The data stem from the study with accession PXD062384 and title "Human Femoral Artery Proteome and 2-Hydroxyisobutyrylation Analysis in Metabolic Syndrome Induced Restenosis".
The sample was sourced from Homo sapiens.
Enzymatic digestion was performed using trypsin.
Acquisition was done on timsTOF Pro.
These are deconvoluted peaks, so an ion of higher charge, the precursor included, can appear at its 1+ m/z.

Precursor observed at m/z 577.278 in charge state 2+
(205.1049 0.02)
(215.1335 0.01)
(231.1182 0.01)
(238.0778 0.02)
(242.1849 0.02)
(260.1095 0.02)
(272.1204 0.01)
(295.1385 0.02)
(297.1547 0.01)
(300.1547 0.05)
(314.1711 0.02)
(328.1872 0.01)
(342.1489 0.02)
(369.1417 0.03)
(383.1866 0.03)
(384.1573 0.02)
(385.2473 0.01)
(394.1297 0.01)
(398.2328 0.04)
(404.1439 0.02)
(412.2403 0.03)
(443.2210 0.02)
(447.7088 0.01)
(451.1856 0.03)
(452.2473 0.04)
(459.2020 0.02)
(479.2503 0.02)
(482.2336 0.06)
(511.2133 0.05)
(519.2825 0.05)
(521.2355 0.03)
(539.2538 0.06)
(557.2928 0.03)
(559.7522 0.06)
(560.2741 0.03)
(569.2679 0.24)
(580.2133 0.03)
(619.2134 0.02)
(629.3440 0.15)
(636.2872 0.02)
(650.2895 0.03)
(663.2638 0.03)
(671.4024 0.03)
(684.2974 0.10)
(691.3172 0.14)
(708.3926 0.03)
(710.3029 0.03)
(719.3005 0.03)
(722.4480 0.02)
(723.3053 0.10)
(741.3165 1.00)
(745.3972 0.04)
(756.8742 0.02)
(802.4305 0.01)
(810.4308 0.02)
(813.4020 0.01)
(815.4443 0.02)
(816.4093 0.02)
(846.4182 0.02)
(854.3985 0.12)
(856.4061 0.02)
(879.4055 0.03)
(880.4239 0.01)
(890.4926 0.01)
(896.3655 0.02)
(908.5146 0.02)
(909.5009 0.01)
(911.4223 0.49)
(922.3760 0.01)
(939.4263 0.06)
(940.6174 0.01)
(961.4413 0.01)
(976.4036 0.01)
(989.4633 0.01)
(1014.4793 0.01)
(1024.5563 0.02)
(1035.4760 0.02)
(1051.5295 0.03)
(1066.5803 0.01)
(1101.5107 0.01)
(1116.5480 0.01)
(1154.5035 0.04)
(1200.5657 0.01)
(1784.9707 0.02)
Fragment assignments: y4 = 482.2336 | y5 = 569.2679 | y6 = 684.2974 | y7 = 741.3165 | y8 = 854.3985 | y9 = 911.4223 | b3 = 300.1547 | y7-H2O = 723.3053 | b5-H2O = 452.2473
Top hit: ELGLGDSGSYR (99%)
Modifications: none; Matched intensity: 53%; Source protein: Sialoadhesin (SIGLEC1, Q9BZZ2); Species: Homo sapiens